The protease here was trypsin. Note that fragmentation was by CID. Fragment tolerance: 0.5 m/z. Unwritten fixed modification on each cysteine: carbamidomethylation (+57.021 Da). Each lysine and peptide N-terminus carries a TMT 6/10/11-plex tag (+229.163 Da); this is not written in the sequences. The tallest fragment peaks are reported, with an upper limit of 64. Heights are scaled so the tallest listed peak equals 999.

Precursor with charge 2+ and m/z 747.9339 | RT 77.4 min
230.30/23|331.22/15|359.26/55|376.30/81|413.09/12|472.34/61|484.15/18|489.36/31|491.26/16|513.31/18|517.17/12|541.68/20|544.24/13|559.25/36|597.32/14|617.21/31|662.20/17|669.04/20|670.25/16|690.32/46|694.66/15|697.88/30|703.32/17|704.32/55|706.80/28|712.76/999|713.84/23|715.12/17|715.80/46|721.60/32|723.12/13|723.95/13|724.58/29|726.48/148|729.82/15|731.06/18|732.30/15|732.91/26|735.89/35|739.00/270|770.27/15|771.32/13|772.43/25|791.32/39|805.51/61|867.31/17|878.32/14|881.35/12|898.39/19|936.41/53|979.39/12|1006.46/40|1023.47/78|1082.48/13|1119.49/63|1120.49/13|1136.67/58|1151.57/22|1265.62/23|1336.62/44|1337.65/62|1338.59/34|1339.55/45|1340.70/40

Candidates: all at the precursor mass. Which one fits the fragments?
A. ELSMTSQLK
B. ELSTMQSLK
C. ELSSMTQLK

The answer is A, ELSMTSQLK. In terms of matched b and y ions, the counts are 16 for A, 12 for B and 12 for C.

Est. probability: 0.99
Marked peaks: y1 376.30, y2 489.36, b3 559.25, y3 617.21, b4 690.32, y4 704.32, parent-18(2+) 739.00, b5 791.32, y5 805.51, y6 936.41, y7 1023.47, y8 1136.67